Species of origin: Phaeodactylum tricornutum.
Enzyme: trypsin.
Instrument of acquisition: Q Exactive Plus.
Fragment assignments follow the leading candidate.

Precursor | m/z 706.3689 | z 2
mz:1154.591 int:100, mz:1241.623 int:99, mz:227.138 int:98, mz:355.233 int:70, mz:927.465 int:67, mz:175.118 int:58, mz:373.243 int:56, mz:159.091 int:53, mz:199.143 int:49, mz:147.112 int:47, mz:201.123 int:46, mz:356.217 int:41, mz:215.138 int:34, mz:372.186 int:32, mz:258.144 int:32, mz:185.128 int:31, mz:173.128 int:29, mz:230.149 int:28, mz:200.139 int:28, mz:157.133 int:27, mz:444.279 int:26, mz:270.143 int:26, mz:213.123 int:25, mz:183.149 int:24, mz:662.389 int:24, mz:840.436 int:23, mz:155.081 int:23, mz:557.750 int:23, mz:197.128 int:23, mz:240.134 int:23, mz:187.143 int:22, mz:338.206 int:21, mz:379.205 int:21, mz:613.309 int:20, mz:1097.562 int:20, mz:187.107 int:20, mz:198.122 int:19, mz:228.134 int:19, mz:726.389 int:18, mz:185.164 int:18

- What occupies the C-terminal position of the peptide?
  Arginine (R)

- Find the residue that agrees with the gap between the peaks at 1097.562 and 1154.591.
  Gap of 57.029 observed, consistent with residue mass 57.021 for glycine (G).

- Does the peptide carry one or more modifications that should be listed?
  Yes, it is modified: carbamidomethylation on the N-terminus.

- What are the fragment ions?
  1154.591 y11, 1241.623 y12, 927.465 y8, 175.118 y1, 372.186 b4, 258.144 b2, 230.149 a2, 840.436 y7, 240.134 b2-H2O, 379.205 y3, 613.309 y5, 1097.562 y10, 228.134 int. GGI, 726.389 y6

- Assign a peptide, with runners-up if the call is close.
  #1 (+57.02)-ISGGISNLSFGFR: 0.85
#2 anything else: 0.15

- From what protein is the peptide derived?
  Methionine synthase (METH, B7GBG7), residues 547 to 559.

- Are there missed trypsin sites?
  Count: 0.

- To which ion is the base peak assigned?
  Ion y11 is the peak at m/z 1154.591: the last 11 residues (GGISNLSFGFR), charge 1+.